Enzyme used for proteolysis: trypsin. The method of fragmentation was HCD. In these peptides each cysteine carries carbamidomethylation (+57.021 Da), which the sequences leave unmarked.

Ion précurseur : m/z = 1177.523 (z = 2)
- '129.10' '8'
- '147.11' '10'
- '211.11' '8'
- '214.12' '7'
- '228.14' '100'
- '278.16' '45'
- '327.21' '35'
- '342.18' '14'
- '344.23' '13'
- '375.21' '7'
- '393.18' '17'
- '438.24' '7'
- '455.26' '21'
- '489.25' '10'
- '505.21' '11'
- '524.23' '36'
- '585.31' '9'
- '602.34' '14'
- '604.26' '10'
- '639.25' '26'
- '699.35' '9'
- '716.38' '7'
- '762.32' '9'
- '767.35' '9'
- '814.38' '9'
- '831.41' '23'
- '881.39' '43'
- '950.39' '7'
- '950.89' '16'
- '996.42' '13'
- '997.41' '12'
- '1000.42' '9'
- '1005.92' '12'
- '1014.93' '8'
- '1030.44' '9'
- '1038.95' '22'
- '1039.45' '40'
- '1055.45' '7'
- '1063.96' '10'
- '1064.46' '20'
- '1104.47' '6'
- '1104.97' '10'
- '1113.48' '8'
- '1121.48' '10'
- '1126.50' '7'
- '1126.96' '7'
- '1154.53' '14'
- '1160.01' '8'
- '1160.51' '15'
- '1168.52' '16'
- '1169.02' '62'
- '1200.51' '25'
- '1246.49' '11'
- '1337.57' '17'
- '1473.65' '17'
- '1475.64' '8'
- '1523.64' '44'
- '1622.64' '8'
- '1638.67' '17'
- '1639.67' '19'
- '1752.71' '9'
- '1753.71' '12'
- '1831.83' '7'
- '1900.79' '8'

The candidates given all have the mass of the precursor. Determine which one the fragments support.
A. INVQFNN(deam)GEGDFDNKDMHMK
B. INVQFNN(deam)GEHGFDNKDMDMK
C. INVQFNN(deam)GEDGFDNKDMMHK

Choice B (INVQFNN(deam)GEHGFDNKDMDMK). Count the b and y ions that match: 17 for A, 26 for B and 15 for C.

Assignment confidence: 99%
Labelled peaks:
| m/z | ion |
|---|---|
| 129.10 | y1-H2O |
| 147.11 | y1 |
| 211.11 | b2-NH3 |
| 214.12 | int. NV |
| 228.14 | b2 |
| 278.16 | y2 |
| 327.21 | b3 |
| 342.18 | int. NVQ |
| 375.21 | int. VQF |
| 393.18 | y3 |
| 438.24 | b4-NH3 |
| 455.26 | b4 |
| 489.25 | int. NVQF |
| 505.21 | int. QFNN(deam) |
| 524.23 | y4 |
| 585.31 | b5-NH3 |
| 602.34 | b5 |
| 639.25 | y5 |
| 699.35 | b6-NH3 |
| 716.38 | b6 |
| 762.32 | y13 2+ |
| 767.35 | y6 |
| 814.38 | b7-NH3 |
| 831.41 | b7 |
| 881.39 | y7 |
| 950.39 | y16 2+ |
| 950.89 | y16 2+ iso1 |
| 996.42 | y8 |
| 1005.92 | y17-NH3 2+ |
| 1030.44 | b18-NH3 2+ |
| 1038.95 | b18 2+ |
| 1039.45 | b18 2+ iso1 |
| 1055.45 | y18-NH3 2+ |
| 1063.96 | y18 2+ |
| 1064.46 | y18 2+ iso1 |
| 1104.47 | b19 2+ |
| 1104.97 | b19 2+ iso1 |
| 1154.53 | b10 |
| 1168.52 | precursor-H2O 2+ |
| 1169.02 | precursor-NH3 2+ |
| 1200.51 | y10 |
| 1337.57 | y11 |
| 1473.65 | b13 |
| 1523.64 | y13 |
| 1638.67 | y14 |
| 1639.67 | y14 iso1 |
| 1752.71 | y15 |
| 1753.71 | y15 iso1 |